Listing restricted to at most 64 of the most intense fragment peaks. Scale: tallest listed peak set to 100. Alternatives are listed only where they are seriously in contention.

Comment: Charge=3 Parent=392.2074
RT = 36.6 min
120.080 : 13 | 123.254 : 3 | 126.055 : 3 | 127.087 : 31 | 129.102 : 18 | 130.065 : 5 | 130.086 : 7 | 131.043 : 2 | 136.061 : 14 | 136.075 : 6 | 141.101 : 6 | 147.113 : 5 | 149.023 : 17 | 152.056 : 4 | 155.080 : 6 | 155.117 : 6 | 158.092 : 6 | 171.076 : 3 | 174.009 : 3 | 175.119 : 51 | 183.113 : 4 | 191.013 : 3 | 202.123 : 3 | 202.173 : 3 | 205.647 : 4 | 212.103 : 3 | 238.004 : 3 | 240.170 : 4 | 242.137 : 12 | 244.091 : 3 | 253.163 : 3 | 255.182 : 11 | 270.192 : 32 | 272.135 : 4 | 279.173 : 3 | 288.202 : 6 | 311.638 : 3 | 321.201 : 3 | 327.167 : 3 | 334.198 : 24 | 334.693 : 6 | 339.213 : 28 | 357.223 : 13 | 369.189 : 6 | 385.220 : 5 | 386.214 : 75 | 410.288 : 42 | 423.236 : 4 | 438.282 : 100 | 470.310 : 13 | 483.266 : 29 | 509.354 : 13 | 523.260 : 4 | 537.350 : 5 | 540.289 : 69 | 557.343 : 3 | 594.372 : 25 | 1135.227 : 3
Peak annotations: {"y1": 175.119, "y3": 386.214, "y4": 483.266, "y4^2": 242.137, "y5": 540.289, "b2": 270.192, "y1-17": 158.092, "y2-17": 272.135, "y3-17": 369.189, "y5-17": 523.260, "b2-17": 253.163, "b2-17^2": 127.087, "b3-98": 339.213, "b4-98": 438.282, "b5-98": 537.350, "b6-98": 594.372, "internal GP": 155.080, "internal PN": 212.103}
Best candidate: RLS(+79.97)VVGPPNR
Confidence in the match: confident
Formula: C47H84N17O16P
Calculated monoisotopic mass: 1173.6020 Da
Precursor error: -1.3 ppm
Share of listed intensity explained: 62%
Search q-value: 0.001
Organism: Mus musculus
Observed mass: 1173.600 Da
Order not fixed by the main ion series: R1-L2, S3-V5, P8-N9

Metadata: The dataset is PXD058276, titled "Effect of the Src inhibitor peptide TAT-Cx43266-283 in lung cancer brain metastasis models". Sample organism: Mus musculus. Sample conditions: extract: phosphopeptides (titanium dioxide enrichment). Proteins were proteolysed with trypsin. Acquisition was done on Q Exactive.